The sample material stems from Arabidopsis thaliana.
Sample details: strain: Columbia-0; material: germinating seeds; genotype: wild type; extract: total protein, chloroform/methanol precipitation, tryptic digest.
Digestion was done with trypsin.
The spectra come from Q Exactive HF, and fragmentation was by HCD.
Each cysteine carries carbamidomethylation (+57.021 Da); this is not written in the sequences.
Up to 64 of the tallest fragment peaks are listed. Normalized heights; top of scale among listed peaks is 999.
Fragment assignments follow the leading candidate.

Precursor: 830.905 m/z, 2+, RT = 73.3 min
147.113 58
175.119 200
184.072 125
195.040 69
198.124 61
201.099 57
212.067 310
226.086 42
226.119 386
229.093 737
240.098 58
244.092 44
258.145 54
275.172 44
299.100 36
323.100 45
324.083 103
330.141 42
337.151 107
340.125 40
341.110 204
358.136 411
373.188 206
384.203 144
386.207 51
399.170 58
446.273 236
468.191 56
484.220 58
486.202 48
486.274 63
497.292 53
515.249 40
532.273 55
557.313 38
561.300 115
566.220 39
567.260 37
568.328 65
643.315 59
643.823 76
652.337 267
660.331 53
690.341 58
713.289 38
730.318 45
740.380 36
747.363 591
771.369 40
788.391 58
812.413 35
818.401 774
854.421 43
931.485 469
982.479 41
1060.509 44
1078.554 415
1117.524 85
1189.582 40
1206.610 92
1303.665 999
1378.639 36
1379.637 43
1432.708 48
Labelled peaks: 175.119 is y1, 198.124 is int. PQ-CO, 201.099 is a2, 212.067 is b2-NH3, 226.119 is int. PQ, 229.093 is b2, 244.092 is int. NE, 330.141 is a3, 340.125 is b3-H2O, 341.110 is b3-NH3, 358.136 is b3, 373.188 is int. PQF, 446.273 is y4, 486.274 is int. PQFL, 557.313 is int. PQFLA, 561.300 is y5, 566.220 is b5-NH3, 643.823 is y12-NH3²⁺, 652.337 is y12²⁺, 690.341 is y6, 713.289 is b6-NH3, 730.318 is b6, 747.363 is y7, 818.401 is y8, 931.485 is y9, 1078.554 is y10, 1189.582 is y11-NH3, 1206.610 is y11, 1303.665 is y12, 1432.708 is y13
Rank 1: NNEPQFLAGEDSALR (0.99)
Share of listed intensity explained: 78%; Bond coverage: 11 of 14; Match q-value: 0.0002; Residues whose order the peaks leave open: S12-L14
Looks chimeric with: VFHLAGNNQQGGFGGSQQQQEQK, 3+, precursor 829.73. Ions: 147.113 is y1, 275.172 is y2, 384.203 is b3, 532.273 is y4, 568.328 is b5, 660.331 is y5, 788.391 is y6, 1060.509 is y9, 1117.524 is y10, 1378.639 is y13